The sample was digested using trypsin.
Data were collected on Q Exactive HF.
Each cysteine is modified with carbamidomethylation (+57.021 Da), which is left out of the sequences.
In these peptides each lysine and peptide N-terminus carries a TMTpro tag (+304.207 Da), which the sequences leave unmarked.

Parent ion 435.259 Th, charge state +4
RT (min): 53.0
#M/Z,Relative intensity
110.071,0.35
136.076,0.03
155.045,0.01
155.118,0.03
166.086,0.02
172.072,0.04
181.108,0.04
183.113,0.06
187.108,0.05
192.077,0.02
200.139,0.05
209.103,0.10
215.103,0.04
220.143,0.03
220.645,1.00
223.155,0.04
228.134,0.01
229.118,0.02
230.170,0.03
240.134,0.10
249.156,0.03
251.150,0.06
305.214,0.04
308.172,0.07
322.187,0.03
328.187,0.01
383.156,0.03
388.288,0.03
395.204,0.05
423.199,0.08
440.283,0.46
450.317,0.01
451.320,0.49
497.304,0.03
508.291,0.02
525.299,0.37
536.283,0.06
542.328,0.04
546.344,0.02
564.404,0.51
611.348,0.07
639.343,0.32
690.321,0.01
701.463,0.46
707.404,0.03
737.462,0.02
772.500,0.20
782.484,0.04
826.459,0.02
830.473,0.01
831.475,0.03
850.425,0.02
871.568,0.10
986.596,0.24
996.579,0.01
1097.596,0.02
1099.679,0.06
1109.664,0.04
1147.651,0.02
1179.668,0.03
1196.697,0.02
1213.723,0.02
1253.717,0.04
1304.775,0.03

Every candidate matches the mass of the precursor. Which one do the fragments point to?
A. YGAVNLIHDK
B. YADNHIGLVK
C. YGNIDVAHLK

C; YGNIDVAHLK. Matches among the b and y ions: 3 for A, 1 for B and 10 for C.

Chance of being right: 0.99
Peak annotations: y2 (564.404), y1 (451.320), y3 (701.463), a1 (440.283), b2 (525.299), imm. H (110.071), b3 (639.343), y6 (986.596), y4 (772.500), int AH (209.103), y5 (871.568), int DVAH (423.199), a3 (611.348), int VAH (308.172), y7 (1099.679), int HL (251.150), int NI-CO (200.139), int DV-CO (187.108), int GN (172.072), int HL-CO (223.155), tag ion (305.214), int AH-CO (181.108), y9-NH3 (1253.717), int DV (215.103), int AHL (322.187), imm. Y (136.076), a2 (497.304), b5-NH3 (850.425), y8-NH3 (1196.697), int ID (229.118), y8 (1213.723), int IDV (328.187), int NI (228.134)